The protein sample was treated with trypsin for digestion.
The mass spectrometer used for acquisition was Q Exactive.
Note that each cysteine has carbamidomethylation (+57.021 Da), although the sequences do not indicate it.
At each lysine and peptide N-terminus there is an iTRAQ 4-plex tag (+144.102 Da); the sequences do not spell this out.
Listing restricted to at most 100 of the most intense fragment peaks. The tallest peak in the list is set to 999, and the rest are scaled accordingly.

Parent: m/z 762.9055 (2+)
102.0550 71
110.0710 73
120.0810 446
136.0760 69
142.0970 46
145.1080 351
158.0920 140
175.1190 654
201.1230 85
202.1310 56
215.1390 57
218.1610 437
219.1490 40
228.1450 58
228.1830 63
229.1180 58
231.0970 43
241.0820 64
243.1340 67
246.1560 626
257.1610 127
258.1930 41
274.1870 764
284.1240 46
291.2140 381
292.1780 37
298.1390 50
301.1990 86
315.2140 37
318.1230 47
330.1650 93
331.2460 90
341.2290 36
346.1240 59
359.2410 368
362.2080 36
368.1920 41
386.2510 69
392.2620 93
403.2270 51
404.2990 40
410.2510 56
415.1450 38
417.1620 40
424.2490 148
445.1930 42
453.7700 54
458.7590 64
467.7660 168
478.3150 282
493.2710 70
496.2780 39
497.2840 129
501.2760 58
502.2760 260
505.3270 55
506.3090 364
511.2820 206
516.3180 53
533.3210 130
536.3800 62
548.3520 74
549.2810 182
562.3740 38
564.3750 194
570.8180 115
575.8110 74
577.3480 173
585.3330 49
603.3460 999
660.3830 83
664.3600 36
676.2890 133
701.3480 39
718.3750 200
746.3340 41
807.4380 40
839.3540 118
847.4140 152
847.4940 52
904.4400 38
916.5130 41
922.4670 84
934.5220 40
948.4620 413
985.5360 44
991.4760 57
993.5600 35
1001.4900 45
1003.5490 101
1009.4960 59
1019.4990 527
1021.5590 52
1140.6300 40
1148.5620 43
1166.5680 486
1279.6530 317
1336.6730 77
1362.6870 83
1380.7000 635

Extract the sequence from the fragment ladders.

The 2+ precursor at m/z 762.9055 corresponds to a neutral mass of 1523.796 Da.

y ions in order from the C-terminus, measured from water plus a proton (19.018):
y1 175.1190: +156.1012 = R
y2 274.1870: +99.0680 = V
y3 403.2270: +129.0400 = E
y4 516.3180: +113.0910 = L/I
y5 603.3460: +87.0280 = S
y6 718.3750: +115.0290 = D
y7 847.4140: +129.0390 = E
y8 948.4620: +101.0480 = T
y9 1019.4990: +71.0370 = A
y10 1166.5680: +147.0690 = F
y11 1279.6530: +113.0850 = L/I
Last y ion to whole peptide (MH+): 245.15 = T with the terminal +144.10

b ladder from the N-terminus, baseline proton = 1.007:
b1 246.1560: +245.1487 = T with the terminal +144.10
b2 359.2410: +113.0850 = L/I
b3 506.3090: +147.0680 = F
b4 577.3480: +71.0390 = A
b6 807.4380: +230.0900 = maybe E + T, or M + V; order not shown
b7 922.4670: +115.0290 = D
b8 1009.4960: +87.0290 = S

It matches TLFATEDSLEVR, which is 1523.795 Da by calculation. The mass differences alone cannot distinguish L from I.

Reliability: 99%
Annotated peaks: 102.0550 = E immonium; 120.0810 = F immonium; 145.1080 = tag ion; 158.0920 = y1-NH3; 175.1190 = y1; 201.1230 = internal SL; 215.1390 = internal LE-CO; 218.1610 = a1; 229.1180 = internal EV; 231.0970 = internal TE; 243.1340 = internal LE; 246.1560 = b1; 257.1610 = y2-NH3; 274.1870 = y2; 330.1650 = internal SLE; 331.2460 = a2; 341.2290 = b2-H2O; 346.1240 = internal TED; 359.2410 = b2; 403.2270 = y3; 417.1620 = internal ATED; 445.1930 = internal EDSL; 478.3150 = a3; 506.3090 = b3; 516.3180 = y4; 577.3480 = b4; 585.3330 = y5-H2O; 603.3460 = y5; 660.3830 = b5-H2O; 701.3480 = y6-NH3; 718.3750 = y6; 807.4380 = b6; 847.4140 = y7; 922.4670 = b7; 948.4620 = y8; 991.4760 = b8-H2O; 1001.4900 = y9-H2O; 1009.4960 = b8; 1019.4990 = y9; 1148.5620 = y10-H2O; 1166.5680 = y10; 1279.6530 = y11